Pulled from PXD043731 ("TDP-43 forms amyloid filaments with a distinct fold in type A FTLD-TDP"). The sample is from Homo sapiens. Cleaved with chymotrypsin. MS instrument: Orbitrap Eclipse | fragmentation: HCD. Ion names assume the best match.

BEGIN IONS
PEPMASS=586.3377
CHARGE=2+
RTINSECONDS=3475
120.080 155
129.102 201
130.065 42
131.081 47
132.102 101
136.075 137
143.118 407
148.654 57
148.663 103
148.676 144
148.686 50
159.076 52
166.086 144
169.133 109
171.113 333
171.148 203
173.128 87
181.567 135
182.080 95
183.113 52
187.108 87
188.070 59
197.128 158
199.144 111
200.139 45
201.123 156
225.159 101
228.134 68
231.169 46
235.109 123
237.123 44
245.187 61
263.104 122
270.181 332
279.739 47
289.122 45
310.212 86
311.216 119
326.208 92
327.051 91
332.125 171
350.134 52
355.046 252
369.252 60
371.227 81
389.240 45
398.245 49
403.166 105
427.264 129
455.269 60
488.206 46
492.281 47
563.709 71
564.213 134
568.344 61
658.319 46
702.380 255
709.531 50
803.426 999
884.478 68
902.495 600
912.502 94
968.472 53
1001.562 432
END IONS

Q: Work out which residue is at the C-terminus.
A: It is leucine or isoleucine (L/I).

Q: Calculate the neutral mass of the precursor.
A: 1170.661 Da. Working: subtract the proton mass 1.00728 from the m/z, then multiply by 2.

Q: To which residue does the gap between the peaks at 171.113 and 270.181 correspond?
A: The residue mass of valine (V) is 99.068, which matches the gap of 99.068.

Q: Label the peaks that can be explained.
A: 132.102 [y1]; 245.187 [y2]; 702.380 [y6]; 803.426 [y7]; 902.495 [y8]; 1001.562 [y9]; 171.113 [b2]; 270.181 [b3]; 369.252 [b4]; 884.478 [y8-H2O]; 492.281 [y9-H2O++]; 143.118 [a2]; 171.148 [int VV-CO]; 173.128 [int VT-CO]; 183.113 [int VT-H2O]; 199.144 [int VV]; 201.123 [int VT]

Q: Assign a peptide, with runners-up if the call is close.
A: AVVVTDGERIL
Assignment confidence: 99%
Other possibilities: none in contention

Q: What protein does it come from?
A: NAD-dependent malic enzyme, mitochondrial (ME2, P23368), residues 157 to 167 (shared; other genes: 1).